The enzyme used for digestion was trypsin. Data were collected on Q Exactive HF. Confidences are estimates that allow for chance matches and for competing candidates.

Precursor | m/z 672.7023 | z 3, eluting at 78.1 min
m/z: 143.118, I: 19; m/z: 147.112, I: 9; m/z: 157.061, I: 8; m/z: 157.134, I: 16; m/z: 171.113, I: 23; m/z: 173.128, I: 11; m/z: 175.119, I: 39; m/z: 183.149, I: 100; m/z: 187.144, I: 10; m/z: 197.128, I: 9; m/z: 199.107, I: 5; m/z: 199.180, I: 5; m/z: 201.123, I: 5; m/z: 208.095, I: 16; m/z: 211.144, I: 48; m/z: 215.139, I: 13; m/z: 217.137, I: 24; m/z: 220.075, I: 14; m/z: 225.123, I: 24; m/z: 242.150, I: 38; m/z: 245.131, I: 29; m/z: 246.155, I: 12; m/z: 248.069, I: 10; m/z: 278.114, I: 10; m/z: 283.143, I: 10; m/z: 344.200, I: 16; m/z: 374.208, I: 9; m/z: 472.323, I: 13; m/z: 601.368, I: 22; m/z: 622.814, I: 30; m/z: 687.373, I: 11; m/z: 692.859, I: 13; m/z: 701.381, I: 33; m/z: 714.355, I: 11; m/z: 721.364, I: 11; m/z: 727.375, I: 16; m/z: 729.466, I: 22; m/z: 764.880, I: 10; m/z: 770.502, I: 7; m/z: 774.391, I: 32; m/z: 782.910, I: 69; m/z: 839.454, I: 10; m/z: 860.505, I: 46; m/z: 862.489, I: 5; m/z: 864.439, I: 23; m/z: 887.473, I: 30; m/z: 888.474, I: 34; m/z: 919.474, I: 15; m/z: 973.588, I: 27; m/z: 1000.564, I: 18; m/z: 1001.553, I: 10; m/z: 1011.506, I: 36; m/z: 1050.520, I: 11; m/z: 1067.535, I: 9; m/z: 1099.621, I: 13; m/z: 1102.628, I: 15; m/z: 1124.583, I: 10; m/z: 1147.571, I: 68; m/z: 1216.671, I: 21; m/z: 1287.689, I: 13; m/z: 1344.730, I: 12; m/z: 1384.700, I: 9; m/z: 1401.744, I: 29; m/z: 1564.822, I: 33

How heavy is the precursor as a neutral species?
Neutral mass: 2015.085 Da; formula: (m/z − 1.00728) × 3.

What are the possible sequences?
LQPIYGGANEIMKELIAR
Conf.: 99%

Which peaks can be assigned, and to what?
175.119 = y1, 183.149 = int(PI-CO), 211.144 = int(PI), 217.137 = int(IM-CO), 225.123 = b2-NH3, 242.150 = b2, 245.131 = int(IM), 246.155 = y2, 278.114 = int(YGG), 374.208 = int(PIY), 472.323 = y4, 601.368 = y5, 692.859 = y13-NH3++, 701.381 = y13++, 729.466 = y6, 774.391 = y14-NH3++, 782.910 = y14++, 839.454 = y15++, 860.505 = y7, 973.588 = y8, 1102.628 = y9, 1216.671 = y10, 1287.689 = y11, 1344.730 = y12, 1401.744 = y13, 1564.822 = y14

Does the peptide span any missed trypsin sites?
Yes, 1: after K13.